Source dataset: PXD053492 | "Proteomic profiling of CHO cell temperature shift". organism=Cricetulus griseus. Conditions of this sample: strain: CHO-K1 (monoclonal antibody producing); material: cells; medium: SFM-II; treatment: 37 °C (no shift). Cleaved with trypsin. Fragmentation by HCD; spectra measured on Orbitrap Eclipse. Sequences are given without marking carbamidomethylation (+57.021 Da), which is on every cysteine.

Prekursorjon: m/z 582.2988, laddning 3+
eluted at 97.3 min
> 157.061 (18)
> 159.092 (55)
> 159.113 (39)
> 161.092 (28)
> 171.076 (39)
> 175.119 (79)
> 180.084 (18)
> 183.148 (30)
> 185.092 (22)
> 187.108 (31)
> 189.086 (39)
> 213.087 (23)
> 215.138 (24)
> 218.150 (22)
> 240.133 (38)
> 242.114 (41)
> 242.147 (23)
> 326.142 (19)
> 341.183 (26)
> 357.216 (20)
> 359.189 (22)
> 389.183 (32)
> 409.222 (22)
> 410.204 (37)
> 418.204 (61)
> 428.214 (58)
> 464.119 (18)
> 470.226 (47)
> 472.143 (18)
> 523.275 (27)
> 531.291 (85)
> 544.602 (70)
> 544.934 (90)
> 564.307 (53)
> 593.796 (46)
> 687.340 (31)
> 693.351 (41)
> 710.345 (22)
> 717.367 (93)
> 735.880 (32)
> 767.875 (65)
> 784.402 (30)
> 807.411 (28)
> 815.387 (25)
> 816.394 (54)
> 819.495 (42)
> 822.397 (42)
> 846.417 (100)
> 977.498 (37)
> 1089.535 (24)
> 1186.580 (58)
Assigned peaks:
- 159.092: immonium W
- 159.113: internal SV-CO
- 161.092: a2
- 171.076: b2-H2O
- 175.119: y1
- 185.092: internal PS
- 187.108: internal SV
- 189.086: b2
- 242.114: b3-H2O
- 341.183: internal PSGV
- 359.189: y5++
- 418.204: y3
- 428.214: b5-H2O
- 470.226: internal PSGVE
- 531.291: y4
- 593.796: y10++
- 717.367: y5
- 846.417: y6
- 1089.535: y9
- 1186.580: y10
Candidate: STASVIPSGVEWIQDR
Conf.: 99%
Mods: none | Chemical formula: C76H121N21O26 | Matched intensity: 49% | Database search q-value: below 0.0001 | Precursor neutral mass: 1743.875 Da